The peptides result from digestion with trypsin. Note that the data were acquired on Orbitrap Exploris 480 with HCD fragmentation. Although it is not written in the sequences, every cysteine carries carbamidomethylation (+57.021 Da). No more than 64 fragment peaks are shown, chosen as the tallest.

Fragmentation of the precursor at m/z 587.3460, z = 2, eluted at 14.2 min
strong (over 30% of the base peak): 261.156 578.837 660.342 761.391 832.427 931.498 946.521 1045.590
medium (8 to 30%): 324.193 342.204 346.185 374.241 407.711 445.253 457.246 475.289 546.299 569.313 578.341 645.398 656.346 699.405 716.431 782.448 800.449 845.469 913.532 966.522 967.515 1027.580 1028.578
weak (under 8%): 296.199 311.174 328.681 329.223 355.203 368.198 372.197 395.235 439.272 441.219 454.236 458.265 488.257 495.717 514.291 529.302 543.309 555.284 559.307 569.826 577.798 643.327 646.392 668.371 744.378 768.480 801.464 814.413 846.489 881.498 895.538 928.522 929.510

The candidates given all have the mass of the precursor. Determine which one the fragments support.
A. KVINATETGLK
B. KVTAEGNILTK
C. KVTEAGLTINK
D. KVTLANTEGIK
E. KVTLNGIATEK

C
Matching b and y ions: 4 for A, 8 for B, 16 for C, 6 for D and 6 for E.

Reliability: very strong, 99%
Fragment matches: 261.156: y2 | 374.241: y3 | 475.289: y4 | 645.398: y6 | 716.431: y7 | 845.469: y8 | 946.521: y9 | 1045.590: y10 | 329.223: b3 | 458.265: b4 | 529.302: b5 | 699.405: b7 | 800.449: b8 | 913.532: b9 | 1027.580: b10 | 514.291: b10^2 | 928.522: y9-H2O | 929.510: y9-NH3 | 1028.578: y10-NH3 | 782.448: b8-H2O | 895.538: b9-H2O | 578.341: parent-H2O^2 | 578.837: parent-NH3^2
Likely interfering peptide: ELVATNTVNGR (2+), giving 342.204: b3 | 346.185: y3 | 445.253: y4 | 546.299: y5 | 660.342: y6 | 761.391: y7 | 832.427: y8 | 931.498: y9